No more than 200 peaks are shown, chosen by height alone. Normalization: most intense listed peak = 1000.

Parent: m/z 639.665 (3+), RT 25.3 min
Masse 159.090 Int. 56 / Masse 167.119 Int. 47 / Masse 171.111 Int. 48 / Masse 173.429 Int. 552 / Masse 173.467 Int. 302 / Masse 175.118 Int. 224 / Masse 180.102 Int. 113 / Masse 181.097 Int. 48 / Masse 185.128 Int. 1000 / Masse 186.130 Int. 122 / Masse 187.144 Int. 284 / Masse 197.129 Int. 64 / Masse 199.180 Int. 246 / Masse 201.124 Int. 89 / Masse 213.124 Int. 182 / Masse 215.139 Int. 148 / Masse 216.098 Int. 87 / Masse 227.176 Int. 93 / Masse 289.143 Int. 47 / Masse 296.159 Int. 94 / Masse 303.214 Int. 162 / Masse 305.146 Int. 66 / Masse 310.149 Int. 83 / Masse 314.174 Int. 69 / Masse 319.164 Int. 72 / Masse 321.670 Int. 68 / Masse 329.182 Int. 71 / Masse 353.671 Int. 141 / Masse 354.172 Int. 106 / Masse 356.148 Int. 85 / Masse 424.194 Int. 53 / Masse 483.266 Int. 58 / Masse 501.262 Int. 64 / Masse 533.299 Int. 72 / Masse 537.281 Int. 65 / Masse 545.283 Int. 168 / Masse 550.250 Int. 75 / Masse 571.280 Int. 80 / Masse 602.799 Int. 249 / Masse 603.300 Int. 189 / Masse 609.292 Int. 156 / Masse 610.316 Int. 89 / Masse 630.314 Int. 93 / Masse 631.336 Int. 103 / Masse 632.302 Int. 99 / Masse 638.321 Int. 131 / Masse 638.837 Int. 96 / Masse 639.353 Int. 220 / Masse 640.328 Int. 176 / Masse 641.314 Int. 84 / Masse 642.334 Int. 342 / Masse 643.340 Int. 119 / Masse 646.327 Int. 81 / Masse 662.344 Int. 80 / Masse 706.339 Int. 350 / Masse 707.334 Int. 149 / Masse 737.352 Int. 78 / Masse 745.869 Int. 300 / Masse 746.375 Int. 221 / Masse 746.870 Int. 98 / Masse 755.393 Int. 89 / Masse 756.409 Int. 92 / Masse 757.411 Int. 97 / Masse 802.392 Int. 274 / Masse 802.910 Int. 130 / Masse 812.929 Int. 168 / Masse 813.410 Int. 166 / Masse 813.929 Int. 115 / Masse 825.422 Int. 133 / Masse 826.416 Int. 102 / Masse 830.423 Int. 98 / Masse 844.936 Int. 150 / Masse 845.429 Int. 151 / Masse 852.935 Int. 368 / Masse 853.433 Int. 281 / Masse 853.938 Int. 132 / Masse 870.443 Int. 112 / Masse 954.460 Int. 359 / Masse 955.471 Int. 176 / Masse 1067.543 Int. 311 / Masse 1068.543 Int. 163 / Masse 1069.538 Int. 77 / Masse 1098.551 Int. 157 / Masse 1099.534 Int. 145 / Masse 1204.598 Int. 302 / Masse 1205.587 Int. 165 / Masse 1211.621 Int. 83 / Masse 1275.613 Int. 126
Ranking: {"[Acetyl]-GITINTAHIEYETEKR": "80%"}
Peaks accounted for: 175.118 [y1 +R]; 303.214 [y2 +K]; 533.299 [y4 +TE]; 662.344 [y5 +E]; 825.422 [y6 +Y]; 954.460 [y7 +E]; 1067.543 [y8 +I]; 1204.598 [y9 +H]; 602.799 [y9(2+)]; 1275.613 [y10 +A]; 745.869 [y12(2+) +NT]; 802.392 [y13(2+) +I]; 852.935 [y14(2+) +T]; 213.124 [b2 +[Acetyl]-GI]; 314.174 [b3 +T]; 642.334 [b6 +INT]; 737.352 [y12-NH3(2+)]; 296.159 [b3-H2O]; 185.128 [a2]; 187.144 [internal IT-CO]; 197.129 [internal IT-H2O]; 215.139 [internal IT]; 216.098 [internal NT]; 310.149 [internal TAH]; 329.182 [internal TIN]; 424.194 [internal NTAH]; 186.130 [a2 M+1]; 603.300 [y9(2+) M+1]; 643.340 [b6 M+1]; 746.375 [y12(2+) M+1]; 746.870 [y12(2+) M+2]; 853.433 [y14(2+) M+1]; 853.938 [y14(2+) M+2]; 955.471 [y7 M+1]; 1068.543 [y8 M+1]; 1069.538 [y8 M+2]

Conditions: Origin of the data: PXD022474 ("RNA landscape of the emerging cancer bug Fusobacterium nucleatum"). The sample originates from Fusobacterium nucleatum subsp. nucleatum ATCC 23726. Enzymatic digestion was performed using trypsin. Fragment spectra were generated by HCD and measured on Orbitrap Fusion.